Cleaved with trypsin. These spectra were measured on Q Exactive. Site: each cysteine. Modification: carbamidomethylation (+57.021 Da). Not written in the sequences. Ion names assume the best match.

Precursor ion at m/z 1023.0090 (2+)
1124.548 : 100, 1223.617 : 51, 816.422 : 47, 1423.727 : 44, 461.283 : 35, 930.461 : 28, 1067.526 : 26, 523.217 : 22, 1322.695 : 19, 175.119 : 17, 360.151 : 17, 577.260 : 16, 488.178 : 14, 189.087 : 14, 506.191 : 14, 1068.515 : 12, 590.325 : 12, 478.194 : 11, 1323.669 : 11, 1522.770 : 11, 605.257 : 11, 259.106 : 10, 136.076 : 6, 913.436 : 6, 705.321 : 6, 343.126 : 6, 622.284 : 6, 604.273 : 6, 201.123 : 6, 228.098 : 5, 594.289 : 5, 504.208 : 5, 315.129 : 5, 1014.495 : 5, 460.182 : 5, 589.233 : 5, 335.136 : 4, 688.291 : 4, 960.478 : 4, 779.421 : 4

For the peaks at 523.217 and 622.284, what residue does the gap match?
Delta = 99.067; match: valine (V) (residue mass 99.068).

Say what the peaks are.
y10 (1124.548) | y11 (1223.617) | y7 (816.422) | y13 (1423.727) | y4 (461.283) | y8 (930.461) | y9 (1067.526) | b5 (523.217) | y12 (1322.695) | y1 (175.119) | b4 (360.151) | b2 (189.087) | b5-NH3 (506.191) | y5 (590.325) | b6-NH3 (605.257) | int. SGN (259.106) | Imm-Y (136.076) | y8-NH3 (913.436) | b7-H2O (705.321) | b4-NH3 (343.126) | b6 (622.284) | b6-H2O (604.273) | int. VT (201.123) | b3-H2O (228.098) | a6 (594.289) | parent-NH3(2+) (1014.495) | int. GNY (335.136) | b10-H2O (960.478)

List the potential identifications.
  TSGNYVTVVGHNPEEGKTR (confidence 99%)

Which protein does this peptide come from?
60S ribosomal protein L2 (NCU00413, Q7RVQ9), residues 129 to 147.

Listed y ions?
y1, y4, y5, y7, y8, y9, y10, y11, y12 and y13.